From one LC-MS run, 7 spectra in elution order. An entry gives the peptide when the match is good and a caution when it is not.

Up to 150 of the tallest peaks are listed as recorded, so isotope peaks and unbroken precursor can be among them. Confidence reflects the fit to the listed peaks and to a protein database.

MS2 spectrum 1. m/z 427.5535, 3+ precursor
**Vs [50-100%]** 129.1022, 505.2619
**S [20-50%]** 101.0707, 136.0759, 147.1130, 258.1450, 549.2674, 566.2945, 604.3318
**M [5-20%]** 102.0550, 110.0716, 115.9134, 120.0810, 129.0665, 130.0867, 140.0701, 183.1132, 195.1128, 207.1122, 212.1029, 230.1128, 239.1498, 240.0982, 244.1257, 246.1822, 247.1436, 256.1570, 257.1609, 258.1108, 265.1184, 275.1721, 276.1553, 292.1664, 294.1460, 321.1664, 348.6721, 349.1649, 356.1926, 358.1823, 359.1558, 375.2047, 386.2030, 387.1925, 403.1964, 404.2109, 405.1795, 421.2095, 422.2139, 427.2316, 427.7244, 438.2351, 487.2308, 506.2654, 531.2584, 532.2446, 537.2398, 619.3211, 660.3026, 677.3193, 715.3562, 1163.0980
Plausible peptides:
- KYEQQVTQ[+0.9840]QK, 80%
- KYEQQVTQQ[+0.9840]K, 20%
Positional isomers that this scan does not fully resolve.
Identified fragments for the first candidate: imm. Q (101.0707), imm. E (102.0550), y1-H2O (129.1022), y1-NH3 (130.0867), imm. Y (136.0759), y1 (147.1130), internal EQ-CO (230.1128), internal EQ-H2O (240.0982), y2-H2O (257.1609), internal EQ (258.1108), y2-NH3 (258.1450), y2 (275.1721), b2 (292.1664), internal QQV (356.1926), y6-NH3^2+ (358.1823), internal TQ[+0.9840]Q (359.1558), y3-H2O (386.2030), y3-NH3 (387.1925), b3-H2O (403.1964), y3 (404.2109), b3 (421.2095), b3 isotope (422.2139), y4 (505.2619), y4 isotope (506.2654), b4-H2O (531.2584), b4-NH3 (532.2446), b4 (549.2674), y5 (604.3318), b5-NH3 (660.3026), b5 (677.3193), y6-NH3 (715.3562)

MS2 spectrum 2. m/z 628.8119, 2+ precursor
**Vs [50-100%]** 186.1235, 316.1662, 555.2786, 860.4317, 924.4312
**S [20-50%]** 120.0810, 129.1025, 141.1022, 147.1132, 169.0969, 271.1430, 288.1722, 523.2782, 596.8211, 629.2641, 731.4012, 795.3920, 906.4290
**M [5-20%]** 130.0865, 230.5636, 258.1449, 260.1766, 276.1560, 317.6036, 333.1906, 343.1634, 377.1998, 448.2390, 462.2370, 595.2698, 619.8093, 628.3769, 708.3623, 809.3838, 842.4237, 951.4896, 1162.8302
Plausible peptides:
- FK[+57.0215]ESLM[+15.9949]ATEK, 75%
- none of these, 25%
Identified fragments: imm. F (120.0810), y1-H2O (129.1025), y1-NH3 (130.0865), y1 (147.1132), y2-H2O (258.1449), y2 (276.1560), b2-NH3 (316.1662), b2 (333.1906), y3 (377.1998), y4 (448.2390), b3 (462.2370), y9-CH4SO^2+ (523.2782), y9^2+ (555.2786), y5 (595.2698), parent-H2O^2+ (619.8093), y6 (708.3623), y7 (795.3920), b6 (809.3838), y8-CH4SO (860.4317), y8-H2O (906.4290), y8 (924.4312)

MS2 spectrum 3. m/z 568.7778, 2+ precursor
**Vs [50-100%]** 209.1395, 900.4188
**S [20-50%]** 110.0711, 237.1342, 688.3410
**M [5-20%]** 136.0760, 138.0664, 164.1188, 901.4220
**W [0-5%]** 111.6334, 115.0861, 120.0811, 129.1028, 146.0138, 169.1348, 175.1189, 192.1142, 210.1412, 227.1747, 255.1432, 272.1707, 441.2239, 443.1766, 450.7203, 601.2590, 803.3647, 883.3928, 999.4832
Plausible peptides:
- HVPDSE[+14.0157]WPR, 85%
- none of these, 15%
Identified fragments: imm. H (110.0711), y1 (175.1189), a2 (209.1395), a2 isotope (210.1412), b2 (237.1342), y2-NH3 (255.1432), y2 (272.1707), y3-NH3 (441.2239), internal PDSE[+14.0157] (443.1766), y5 (688.3410), y6 (803.3647), y7-NH3 (883.3928), y7 (900.4188), y7 isotope (901.4220), y8 (999.4832)

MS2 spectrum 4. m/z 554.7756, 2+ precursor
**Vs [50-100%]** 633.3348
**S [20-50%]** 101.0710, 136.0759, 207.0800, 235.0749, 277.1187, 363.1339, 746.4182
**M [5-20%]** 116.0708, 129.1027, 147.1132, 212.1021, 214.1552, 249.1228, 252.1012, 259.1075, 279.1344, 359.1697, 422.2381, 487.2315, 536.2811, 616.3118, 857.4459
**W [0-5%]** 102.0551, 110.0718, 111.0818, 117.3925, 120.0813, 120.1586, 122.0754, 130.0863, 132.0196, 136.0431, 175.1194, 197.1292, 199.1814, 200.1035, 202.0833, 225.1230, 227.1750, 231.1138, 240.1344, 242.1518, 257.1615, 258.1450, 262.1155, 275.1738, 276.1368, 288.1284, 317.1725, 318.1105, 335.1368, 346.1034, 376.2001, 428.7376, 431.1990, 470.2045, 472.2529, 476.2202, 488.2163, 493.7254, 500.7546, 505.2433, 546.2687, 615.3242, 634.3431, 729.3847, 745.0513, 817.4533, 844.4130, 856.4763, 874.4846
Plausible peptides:
- M[+31.9898]AQIPNFQK, 85%
- none of these, 15%
Identified fragments: imm. Q (101.0710), imm. F (120.0813), y1-H2O (129.1027), y1-NH3 (130.0863), a1 (136.0431), y1 (147.1132), internal AQ (200.1035), a2 (207.0800), internal PN (212.1021), internal QI-CO (214.1552), b2 (235.0749), internal QI (242.1518), y2-H2O (257.1615), y2-NH3 (258.1450), y2 (275.1738), internal FQ (276.1368), y5^2+ (317.1725), a3 (335.1368), b3-NH3 (346.1034), internal PNF (359.1697), b3 (363.1339), y3 (422.2381), internal IPNF (472.2529), b4 (476.2202), internal PNFQ (487.2315), y4 (536.2811), parent-NH3^2+ (546.2687), y5-NH3 (616.3118), y5 (633.3348), y5 isotope (634.3431), y6-NH3 (729.3847), y6 (746.4182), y7-NH3 (857.4459), y7 (874.4846)

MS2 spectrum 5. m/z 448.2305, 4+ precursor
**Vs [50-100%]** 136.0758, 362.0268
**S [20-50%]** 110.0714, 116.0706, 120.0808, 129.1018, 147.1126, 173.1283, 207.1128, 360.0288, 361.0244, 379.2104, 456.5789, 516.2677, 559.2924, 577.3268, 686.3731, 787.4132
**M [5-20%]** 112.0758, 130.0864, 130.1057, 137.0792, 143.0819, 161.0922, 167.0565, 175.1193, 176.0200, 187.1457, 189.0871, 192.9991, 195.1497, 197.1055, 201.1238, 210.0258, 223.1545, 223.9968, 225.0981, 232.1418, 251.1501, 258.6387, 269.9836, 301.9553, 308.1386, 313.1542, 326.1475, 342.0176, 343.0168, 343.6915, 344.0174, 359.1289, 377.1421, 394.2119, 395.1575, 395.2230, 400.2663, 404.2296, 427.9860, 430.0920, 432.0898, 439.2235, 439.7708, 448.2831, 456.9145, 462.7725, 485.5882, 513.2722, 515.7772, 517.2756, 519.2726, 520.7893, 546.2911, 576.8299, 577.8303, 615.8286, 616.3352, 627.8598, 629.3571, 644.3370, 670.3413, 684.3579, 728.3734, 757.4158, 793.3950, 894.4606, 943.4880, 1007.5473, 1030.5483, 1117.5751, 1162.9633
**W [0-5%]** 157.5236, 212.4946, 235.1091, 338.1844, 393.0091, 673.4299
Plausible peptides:
- AYTSHLSSK[+27.9949]TGLHFGR, 60%
- AYTSHLSS[+27.9949]KTGLHFGR, 30%
Positional isomers that this scan does not fully resolve.
Identified fragments for the first candidate: imm. H (110.0714), imm. F (120.0808), imm. Y (136.0758), imm. Y isotope (137.0792), internal TS-CO (161.0922), internal LS-CO (173.1283), y1 (175.1193), internal TS (189.0871), internal SH-CO (197.1055), internal LS (201.1238), a2 (207.1128), internal HL-CO (223.1545), internal SH (225.0981), y2 (232.1418), b2 (235.1091), internal HL (251.1501), y4^2+ (258.6387), internal TSH-H2O (308.1386), internal TSH (326.1475), internal SHL (338.1844), y6^2+ (343.6915), y3 (379.2104), y7^2+ (394.2119), y12^3+ (456.5789), y12^3+ isotope (456.9145), y13^3+ (485.5882), y9^2+ (515.7772), y4 (516.2677), y4 isotope (517.2756), y14^3+ (519.2726), y10^2+ (559.2924), y11^2+ (615.8286), y11^2+ isotope (616.3352), y5 (629.3571), y12^2+ (684.3579), y6 (686.3731), y7 (787.4132), y9 (1030.5483), y10 (1117.5751)

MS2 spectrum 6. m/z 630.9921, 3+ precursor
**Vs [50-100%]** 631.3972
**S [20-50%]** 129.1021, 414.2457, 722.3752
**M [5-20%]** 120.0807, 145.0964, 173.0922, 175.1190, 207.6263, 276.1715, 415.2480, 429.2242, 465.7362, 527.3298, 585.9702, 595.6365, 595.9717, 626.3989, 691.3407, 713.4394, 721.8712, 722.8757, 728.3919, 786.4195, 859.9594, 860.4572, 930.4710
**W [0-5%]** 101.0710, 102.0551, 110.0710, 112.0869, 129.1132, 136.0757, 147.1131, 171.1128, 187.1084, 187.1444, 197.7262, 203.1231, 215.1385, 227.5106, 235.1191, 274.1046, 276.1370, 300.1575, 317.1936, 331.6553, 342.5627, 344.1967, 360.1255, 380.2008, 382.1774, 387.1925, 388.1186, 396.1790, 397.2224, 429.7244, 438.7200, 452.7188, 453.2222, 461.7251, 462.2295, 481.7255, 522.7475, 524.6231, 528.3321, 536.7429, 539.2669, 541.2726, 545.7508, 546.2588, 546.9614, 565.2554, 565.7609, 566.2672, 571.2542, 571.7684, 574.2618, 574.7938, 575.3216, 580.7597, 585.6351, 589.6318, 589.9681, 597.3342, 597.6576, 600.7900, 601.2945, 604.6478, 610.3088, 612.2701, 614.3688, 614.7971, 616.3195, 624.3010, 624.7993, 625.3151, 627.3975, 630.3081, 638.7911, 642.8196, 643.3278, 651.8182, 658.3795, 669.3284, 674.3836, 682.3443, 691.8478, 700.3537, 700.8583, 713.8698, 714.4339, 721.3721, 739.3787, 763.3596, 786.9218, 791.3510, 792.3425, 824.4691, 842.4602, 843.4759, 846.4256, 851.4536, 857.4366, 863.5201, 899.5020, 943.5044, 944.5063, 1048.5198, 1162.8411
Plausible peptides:
- TAFKPHELTESVLPAAR and an aluminium ion in place of three protons (+23.958 Da), position not fixed by the fragments, 90%
Identified fragments: imm. E (102.0551), imm. H (110.0710), imm. R-NH3 (112.0869), imm. F (120.0807), imm. R (129.1132), a2 (145.0964), b2 (173.0922), y1 (175.1190), y4^2+ (207.6263), y3 (317.1936), internal PHE[+23.9581] (388.1186), y4-NH3 (397.2224), y4 (414.2457), y4 isotope (415.2480), y5 (527.3298), y5 isotope (528.3321), b10-H2O^2+ (580.7597), parent-NH3^3+ (625.3151), y6 (626.3989), y6 isotope (627.3975), y7 (713.4394), y13^2+ (722.3752), y13^2+ isotope (722.8757), b13^2+ (739.3787), y14^2+ (786.4195), y14^2+ isotope (786.9218), y8-H2O (824.4691), y8 (842.4602), y15^2+ (859.9594), y15^2+ isotope (860.4572), y9 (943.5044), y9 isotope (944.5063)

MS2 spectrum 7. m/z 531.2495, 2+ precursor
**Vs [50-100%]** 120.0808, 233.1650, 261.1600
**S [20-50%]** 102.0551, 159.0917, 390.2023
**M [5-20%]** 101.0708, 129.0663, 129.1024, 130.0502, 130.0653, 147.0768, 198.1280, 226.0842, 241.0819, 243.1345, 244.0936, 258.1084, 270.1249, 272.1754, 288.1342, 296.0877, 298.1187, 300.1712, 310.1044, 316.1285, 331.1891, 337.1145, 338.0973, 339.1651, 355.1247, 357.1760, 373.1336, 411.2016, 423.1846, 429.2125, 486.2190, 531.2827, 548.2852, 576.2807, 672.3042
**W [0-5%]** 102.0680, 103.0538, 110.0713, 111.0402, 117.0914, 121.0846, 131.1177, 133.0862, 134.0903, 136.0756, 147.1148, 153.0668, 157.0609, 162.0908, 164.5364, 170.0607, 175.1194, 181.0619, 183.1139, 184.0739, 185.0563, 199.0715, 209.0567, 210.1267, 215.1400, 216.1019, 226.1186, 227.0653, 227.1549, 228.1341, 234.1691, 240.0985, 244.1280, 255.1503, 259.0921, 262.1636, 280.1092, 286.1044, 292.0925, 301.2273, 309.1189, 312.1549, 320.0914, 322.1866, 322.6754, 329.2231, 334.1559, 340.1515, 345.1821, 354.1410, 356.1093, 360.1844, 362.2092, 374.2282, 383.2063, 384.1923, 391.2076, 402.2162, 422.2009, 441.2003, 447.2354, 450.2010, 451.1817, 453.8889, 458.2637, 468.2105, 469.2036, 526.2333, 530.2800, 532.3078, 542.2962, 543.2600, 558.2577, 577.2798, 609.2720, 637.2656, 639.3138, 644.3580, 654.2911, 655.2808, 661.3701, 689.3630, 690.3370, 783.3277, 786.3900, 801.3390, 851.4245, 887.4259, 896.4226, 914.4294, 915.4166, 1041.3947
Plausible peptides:
- FLEWLN[-17.0265]EQ, 70%
- none of these, 30%
Identified fragments: imm. Q (101.0708), imm. E (102.0551), imm. F (120.0808), imm. F isotope (121.0846), y1-H2O (129.0663), y1-NH3 (130.0502), y1 (147.0768), imm. W (159.0917), internal N[-17.0265]E-CO (199.0715), internal N[-17.0265]E-H2O (209.0567), internal LE-CO (215.1400), internal N[-17.0265]E (227.0653), a2 (233.1650), a2 isotope (234.1691), internal LE (243.1345), y2-H2O (258.1084), y2-NH3 (259.0921), b2 (261.1600), b2 isotope (262.1636), internal WL-CO (272.1754), internal EW-CO (288.1342), internal EW-H2O (298.1187), internal WL (300.1712), internal EW (316.1285), internal LN[-17.0265]E (340.1515), y3-H2O (355.1247), y3-NH3 (356.1093), a3 (362.2092), y3 (373.1336), b3 (390.2023), b3 isotope (391.2076), internal LEW-H2O (411.2016), internal LEW (429.2125), y4-H2O (468.2105), y4 (486.2190), internal EWLN[-17.0265] (526.2333), internal LEWL (542.2962), a4 (548.2852), b4 (576.2807), b4 isotope (577.2798), y5-H2O (654.2911), y5-NH3 (655.2808), a5 (661.3701), y5 (672.3042), b5 (689.3630), y6-H2O (783.3277), b6 (786.3900), y6 (801.3390), a7 (887.4259), y7-H2O (896.4226), y7 (914.4294), b7 (915.4166)

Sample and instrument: The sample material stems from Saccharomyces cerevisiae. Mitochondria solubilised in digitonin for blue-native PAGE slices, or in Laemmli buffer for SDS-PAGE sections; in-gel tryptic digestion; nano-LC C18 reversed phase; Orbitrap Exploris 480, positive mode, data-dependent HCD MS/MS, label-free. The sample: material: mitochondria. Proteolytic enzyme: trypsin. Spectra from Orbitrap Exploris 480.